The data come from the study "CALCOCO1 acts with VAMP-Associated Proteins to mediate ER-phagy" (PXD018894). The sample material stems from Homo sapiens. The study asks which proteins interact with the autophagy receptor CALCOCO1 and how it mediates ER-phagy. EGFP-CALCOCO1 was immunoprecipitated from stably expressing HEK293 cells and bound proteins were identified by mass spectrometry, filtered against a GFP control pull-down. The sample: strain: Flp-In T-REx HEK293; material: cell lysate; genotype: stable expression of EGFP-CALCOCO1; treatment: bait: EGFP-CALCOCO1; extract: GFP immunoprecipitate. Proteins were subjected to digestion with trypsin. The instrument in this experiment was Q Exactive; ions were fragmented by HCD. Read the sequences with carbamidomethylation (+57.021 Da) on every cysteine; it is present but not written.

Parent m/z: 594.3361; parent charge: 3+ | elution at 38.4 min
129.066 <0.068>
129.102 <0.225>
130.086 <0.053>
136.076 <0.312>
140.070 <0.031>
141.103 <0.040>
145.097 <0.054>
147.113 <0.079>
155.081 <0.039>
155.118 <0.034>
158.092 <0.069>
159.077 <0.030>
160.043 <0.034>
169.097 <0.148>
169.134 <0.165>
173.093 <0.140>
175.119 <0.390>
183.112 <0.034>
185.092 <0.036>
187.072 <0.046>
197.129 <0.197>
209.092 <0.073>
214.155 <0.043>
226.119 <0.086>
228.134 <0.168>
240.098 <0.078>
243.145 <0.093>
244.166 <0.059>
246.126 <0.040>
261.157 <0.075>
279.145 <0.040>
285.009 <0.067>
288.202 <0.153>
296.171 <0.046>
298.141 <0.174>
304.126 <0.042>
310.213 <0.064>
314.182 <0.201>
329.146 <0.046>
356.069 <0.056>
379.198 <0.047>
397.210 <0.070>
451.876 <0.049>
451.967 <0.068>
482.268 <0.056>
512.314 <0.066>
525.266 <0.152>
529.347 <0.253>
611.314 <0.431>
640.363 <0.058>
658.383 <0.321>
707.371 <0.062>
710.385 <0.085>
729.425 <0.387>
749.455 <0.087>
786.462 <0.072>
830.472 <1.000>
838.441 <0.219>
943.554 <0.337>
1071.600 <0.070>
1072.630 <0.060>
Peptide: NKAPAEVQITAEQLLR - 0.99
Modified residues: none; Theoretical neutral mass: 1779.9843 Da; Precursor mass error: +1.2 ppm; Backbone bonds with an ion: 12 of 15; Protein's organism: Homo sapiens; Order not shown by the fragments: N1-K2, P4-A5, Q13-L14
Fragment annotation: 141.103 internal AP-CO, 145.097 internal TA-CO, 155.081 internal TA-H2O, 158.092 y1-NH3, 169.097 internal AP, 173.093 internal TA, 175.119 y1, 226.119 b2-NH3, 228.134 internal VQ, 243.145 b2, 288.202 y2, 296.171 b3-H2O, 298.141 internal PAE, 314.182 b3, 329.146 internal AEQ, 397.210 internal PAEV, 482.268 b5, 512.314 y4-NH3, 525.266 internal PAEVQ, 529.347 y4, 611.314 b6, 658.383 y5, 710.385 b7, 729.425 y6, 830.472 y7, 838.441 b8, 943.554 y8, 1071.600 y9